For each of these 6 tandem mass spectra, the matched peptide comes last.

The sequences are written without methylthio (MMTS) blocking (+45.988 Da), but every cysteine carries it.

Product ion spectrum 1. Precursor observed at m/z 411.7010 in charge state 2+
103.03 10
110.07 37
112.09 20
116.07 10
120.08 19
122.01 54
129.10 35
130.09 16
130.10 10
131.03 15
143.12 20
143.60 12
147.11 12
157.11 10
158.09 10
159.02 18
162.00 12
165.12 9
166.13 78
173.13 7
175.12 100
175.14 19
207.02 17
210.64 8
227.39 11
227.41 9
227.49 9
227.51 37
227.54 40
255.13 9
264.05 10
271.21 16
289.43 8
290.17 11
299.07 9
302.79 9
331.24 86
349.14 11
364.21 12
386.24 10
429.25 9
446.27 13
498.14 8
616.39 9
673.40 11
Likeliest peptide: CGGIDK[+28.0313]R (prob. 90%)
PTMs: dimethylation on K6 | Precursor error: -1.6 ppm | Cleavages seen: 6 of 6 | Stretches of unproven order: none
Peak identities: 175.12 -> y1 | 331.24 -> y2 | 446.27 -> y3 | 616.39 -> y5 | 673.40 -> y6 | 207.02 -> b2 | 264.05 -> b3 | 157.11 -> y1-H2O | 158.09 -> y1-NH3 | 429.25 -> y3-NH3 | 122.01 -> a1 | 112.09 -> imm R-NH3

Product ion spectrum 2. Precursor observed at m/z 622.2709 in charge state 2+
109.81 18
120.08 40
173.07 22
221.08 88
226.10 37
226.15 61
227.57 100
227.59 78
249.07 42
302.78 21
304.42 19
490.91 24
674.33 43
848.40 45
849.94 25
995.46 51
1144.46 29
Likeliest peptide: VCFSSPEEATK (prob. 90%)
PTMs: only the fixed ones | Precursor error: +1.0 ppm | Cleavages seen: 4 of 10 | Stretches of unproven order: P6-K11
Peak identities: 674.33 -> y6 | 848.40 -> y8 | 995.46 -> y9 | 1144.46 -> y10 | 249.07 -> b2 | 221.08 -> a2 | 120.08 -> imm F

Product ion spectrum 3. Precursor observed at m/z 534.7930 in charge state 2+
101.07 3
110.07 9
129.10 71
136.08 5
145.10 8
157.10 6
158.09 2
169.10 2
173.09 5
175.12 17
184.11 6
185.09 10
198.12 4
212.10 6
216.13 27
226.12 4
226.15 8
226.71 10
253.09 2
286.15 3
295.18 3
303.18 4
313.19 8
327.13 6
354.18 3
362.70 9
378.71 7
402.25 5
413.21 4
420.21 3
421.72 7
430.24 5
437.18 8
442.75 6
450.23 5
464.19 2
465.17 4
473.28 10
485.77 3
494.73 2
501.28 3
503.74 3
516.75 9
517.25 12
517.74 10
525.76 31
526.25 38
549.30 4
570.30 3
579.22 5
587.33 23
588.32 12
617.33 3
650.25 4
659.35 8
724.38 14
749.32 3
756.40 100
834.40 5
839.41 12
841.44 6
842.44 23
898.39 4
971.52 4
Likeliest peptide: PSKPASAPASR (prob. 99%)
PTMs: none | Precursor error: -0.9 ppm | Cleavages seen: 8 of 10 | Protein: Microtubule-associated protein 4 (MAP4, P27816) | Species: Homo sapiens | Stretches of unproven order: P8-S10
Peak identities: 175.12 -> y1 | 430.24 -> y4 | 501.28 -> y5 | 588.32 -> y6 | 659.35 -> y7 | 756.40 -> y8 | 378.71 -> y8++ | 442.75 -> y9++ | 971.52 -> y10 | 185.09 -> b2 | 313.19 -> b3 | 158.09 -> y1-NH3 | 413.21 -> y4-NH3 | 570.30 -> y6-H2O | 286.15 -> y6-NH3++ | 295.18 -> b3-H2O | 157.10 -> a2

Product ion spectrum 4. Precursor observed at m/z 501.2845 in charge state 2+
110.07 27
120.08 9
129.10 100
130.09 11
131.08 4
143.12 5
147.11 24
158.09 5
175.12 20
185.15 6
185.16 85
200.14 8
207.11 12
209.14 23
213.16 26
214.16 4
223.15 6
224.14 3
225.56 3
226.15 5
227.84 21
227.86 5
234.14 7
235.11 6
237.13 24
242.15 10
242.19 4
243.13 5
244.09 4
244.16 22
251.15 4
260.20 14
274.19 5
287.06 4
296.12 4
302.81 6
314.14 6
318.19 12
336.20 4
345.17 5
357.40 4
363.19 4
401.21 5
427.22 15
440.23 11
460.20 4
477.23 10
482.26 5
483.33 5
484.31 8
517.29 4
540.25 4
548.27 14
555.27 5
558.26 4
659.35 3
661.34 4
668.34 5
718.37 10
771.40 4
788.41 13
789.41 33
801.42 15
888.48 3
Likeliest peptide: IVAGIANESK (prob. 99%)
PTMs: none | Precursor error: -0.9 ppm | Cleavages seen: 8 of 9 | Protein: GMP synthase [glutamine-hydrolyzing] (GMPS, P49915) | Species: Homo sapiens | Stretches of unproven order: G4-I5
Peak identities: 147.11 -> y1 | 234.14 -> y2 | 363.19 -> y3 | 477.23 -> y4 | 548.27 -> y5 | 718.37 -> y7 | 789.41 -> y8 | 888.48 -> y9 | 213.16 -> b2 | 129.10 -> y1-H2O | 130.09 -> y1-NH3 | 345.17 -> y3-H2O | 460.20 -> y4-NH3 | 771.40 -> y8-H2O | 185.16 -> a2 | 242.15 -> internal AGI

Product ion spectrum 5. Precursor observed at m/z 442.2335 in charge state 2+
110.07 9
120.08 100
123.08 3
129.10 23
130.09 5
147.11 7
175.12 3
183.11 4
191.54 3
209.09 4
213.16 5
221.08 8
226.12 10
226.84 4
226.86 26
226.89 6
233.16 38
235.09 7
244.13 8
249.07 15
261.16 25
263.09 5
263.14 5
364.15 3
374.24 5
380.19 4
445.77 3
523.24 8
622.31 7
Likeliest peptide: FIVCLNK isolated at M+1 (prob. 99%)
PTMs: only the fixed ones | Cleavages seen: 5 of 6 | Protein: DNA-dependent protein kinase catalytic subunit (PRKDC, P78527) | Species: Homo sapiens | Stretches of unproven order: F1-I2
Peak identities: 147.11 -> y1 | 374.24 -> y3 | 523.24 -> y4 | 261.16 -> b2 | 622.31 -> b5 | 129.10 -> y1-H2O | 130.09 -> y1-NH3 | 244.13 -> y2-NH3 | 233.16 -> a2 | 213.16 -> internal IV | 221.08 -> internal VC-CO | 235.09 -> internal CL-CO | 249.07 -> internal VC | 263.09 -> internal CL | 120.08 -> imm F

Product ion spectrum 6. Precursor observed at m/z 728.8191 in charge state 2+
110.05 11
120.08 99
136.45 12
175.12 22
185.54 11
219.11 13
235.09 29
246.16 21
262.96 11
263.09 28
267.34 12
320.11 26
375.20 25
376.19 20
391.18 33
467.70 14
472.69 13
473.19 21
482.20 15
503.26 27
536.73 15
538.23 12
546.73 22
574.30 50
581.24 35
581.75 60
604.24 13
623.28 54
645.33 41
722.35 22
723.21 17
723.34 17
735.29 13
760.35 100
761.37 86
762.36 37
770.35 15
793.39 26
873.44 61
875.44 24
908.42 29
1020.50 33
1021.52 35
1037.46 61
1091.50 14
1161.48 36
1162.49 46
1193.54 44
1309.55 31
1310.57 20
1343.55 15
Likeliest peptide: ICGVEDAVSEMTR isolated at M+1 (prob. 99%)
PTMs: only the fixed ones | Cleavages seen: 8 of 12 | Protein: Phosphoserine phosphatase (PSPH, P78330) | Species: Homo sapiens | Stretches of unproven order: I1-C2, S9-T12
Peak identities: 175.12 -> y1 | 623.28 -> y5 | 722.35 -> y6 | 793.39 -> y7 | 908.42 -> y8 | 1037.46 -> y9 | 1193.54 -> y11 | 263.09 -> b2 | 320.11 -> b3 | 235.09 -> a2

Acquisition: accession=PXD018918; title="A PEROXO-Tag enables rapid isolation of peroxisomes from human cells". The sample under study is from Homo sapiens. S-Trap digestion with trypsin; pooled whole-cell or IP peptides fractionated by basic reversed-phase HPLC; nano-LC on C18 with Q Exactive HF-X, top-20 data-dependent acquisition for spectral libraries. The proteins had been digested by trypsin. MS instrument: Q Exactive HF-X.